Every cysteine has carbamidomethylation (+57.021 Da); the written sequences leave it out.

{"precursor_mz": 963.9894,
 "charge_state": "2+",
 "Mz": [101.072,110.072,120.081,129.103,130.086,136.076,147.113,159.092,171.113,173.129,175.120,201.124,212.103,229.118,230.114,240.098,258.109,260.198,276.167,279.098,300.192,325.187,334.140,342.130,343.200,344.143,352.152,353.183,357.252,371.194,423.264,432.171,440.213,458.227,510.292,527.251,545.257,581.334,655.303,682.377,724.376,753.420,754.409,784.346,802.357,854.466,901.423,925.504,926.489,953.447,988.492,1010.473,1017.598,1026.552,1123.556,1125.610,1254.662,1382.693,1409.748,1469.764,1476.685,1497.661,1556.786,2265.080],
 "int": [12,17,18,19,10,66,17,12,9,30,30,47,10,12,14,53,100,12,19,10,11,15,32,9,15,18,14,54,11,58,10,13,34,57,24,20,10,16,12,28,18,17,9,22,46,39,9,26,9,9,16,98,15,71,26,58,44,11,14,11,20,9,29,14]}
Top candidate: [Formyl]-QTLSSQEVTATATASYLK
Probability correct: 90%
Also possible: none found
Modifications: formylation on the N-terminus; Calculated mass: 1925.9582 Da; Precursor mass error: +3.1 ppm; Explained intensity: 69%; Protein: Variant surface glycoprotein MITAT 1.2 (P26332); Location: 111-128; Taxon: Trypanosoma brucei; Measured neutral mass: 1925.964 Da; Order taken from the database: Q1-T2
Marked peaks: 258.109 -> b2 | 1026.552 -> y10 | 136.076 -> Imm-Y | 371.194 -> b3 | 1125.610 -> y11 | 458.227 -> b4 | 353.183 -> b3-18 | 240.098 -> b2-18 | 201.124 -> int(LS) | 802.357 -> b7 | 1254.662 -> y12 | 854.466 -> y8 | 440.213 -> b4-18 | 173.129 -> int(LS-28) | 1556.786 -> y15 | 682.377 -> y6 | 925.504 -> y9 | 510.292 -> y4 | 784.346 -> b7-18 | 527.251 -> b5-18 | 129.103 -> y1-18 | 753.420 -> y7 | 147.113 -> y1 | 581.334 -> y5 | 343.200 -> a3 | 230.114 -> a2 | 432.171 -> int(SSQE) | 655.303 -> b6-18 | 260.198 -> y2 | 229.118 -> int(EV) | 101.072 -> Imm-Q | 1469.764 -> y14 | 545.257 -> b5 | 423.264 -> y3 | 130.086 -> y1-17 | 901.423 -> b8

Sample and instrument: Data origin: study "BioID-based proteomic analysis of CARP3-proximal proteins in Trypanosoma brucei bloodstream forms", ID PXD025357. Organism: Trypanosoma brucei. The study asks which proteins lie close to the flagellar tip protein CARP3, which is needed for social motility and tsetse fly salivary gland colonization in Trypanosoma brucei. For digestion, trypsin was used. Instrument of acquisition: Q Exactive. Peaks come from MaxQuant's processed lists, in which most multiply charged fragments are given as 1+.